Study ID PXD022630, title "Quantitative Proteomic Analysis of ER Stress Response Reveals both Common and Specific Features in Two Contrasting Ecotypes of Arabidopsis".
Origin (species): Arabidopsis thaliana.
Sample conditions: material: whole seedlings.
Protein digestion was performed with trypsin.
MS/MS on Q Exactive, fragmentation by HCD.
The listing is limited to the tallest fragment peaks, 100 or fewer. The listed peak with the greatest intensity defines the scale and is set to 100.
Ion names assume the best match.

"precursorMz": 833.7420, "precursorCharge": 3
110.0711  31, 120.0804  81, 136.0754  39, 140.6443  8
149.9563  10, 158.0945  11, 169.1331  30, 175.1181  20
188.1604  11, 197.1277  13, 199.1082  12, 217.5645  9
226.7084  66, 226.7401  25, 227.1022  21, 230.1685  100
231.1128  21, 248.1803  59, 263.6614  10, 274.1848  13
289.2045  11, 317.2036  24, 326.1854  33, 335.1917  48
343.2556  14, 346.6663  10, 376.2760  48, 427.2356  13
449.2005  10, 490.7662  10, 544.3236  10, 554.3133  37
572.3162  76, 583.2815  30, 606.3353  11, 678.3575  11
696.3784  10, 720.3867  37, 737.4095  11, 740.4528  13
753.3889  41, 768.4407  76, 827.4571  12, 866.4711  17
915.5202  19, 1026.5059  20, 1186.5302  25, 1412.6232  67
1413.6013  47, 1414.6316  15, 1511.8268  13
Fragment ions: imm. F 120.0804; imm. Y 136.0754; y1-NH3 158.0945; internal PV-CO 169.1331; y1 175.1181; internal PV 197.1277; internal TP 199.1082; internal PE 227.1022; whole tag 230.1685; a1 289.2045; b1 317.2036; a4 544.3236; b4-H2O 554.3133; b4 572.3162; y5 583.2815; y6-H2O 678.3575; y6 696.3784; a6 740.4528; y7 753.3889; b6 768.4407; y8 866.4711; b7 915.5202; y9 1026.5059; y10 1186.5302; y12 1412.6232
Putative peptide: [TMT6plex]-SPGTPVFTAPEC[Carbamidomethyl]C[Carbamidomethyl]LGITYSGR
Chance of being right: 99%
Close rivals: none close
Elemental formula: C106[13C]4H172N27[15N]O34S2
Precursor error: -3.8 ppm
Backbone bonds with an ion: 12 of 20